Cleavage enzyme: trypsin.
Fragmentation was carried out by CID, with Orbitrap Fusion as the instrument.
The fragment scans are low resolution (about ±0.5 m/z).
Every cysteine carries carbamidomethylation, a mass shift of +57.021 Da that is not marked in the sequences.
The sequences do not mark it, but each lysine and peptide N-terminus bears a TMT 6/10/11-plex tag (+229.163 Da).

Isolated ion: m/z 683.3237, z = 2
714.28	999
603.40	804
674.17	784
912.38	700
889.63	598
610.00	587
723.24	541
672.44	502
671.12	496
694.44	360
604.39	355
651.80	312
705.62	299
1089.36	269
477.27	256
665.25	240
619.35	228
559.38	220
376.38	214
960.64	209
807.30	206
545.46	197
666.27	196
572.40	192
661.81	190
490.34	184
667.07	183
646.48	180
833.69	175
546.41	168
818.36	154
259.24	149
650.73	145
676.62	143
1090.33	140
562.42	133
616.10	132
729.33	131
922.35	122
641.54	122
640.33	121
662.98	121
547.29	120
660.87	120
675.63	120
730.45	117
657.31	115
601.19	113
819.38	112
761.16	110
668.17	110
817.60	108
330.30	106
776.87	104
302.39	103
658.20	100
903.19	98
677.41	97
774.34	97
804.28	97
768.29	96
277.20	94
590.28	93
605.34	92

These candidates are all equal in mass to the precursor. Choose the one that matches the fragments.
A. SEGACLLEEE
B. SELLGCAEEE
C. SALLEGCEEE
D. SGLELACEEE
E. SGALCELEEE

SELLGCAEEE, listed as B.

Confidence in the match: 0.99
Annotated peaks: 674.17 is prec-H2O^2+, 889.63 is b6, 672.44 is b4, 694.44 is y6, 477.27 is y4, 559.38 is b3, 960.64 is b7, 807.30 is y7, 729.33 is b5, 277.20 is y2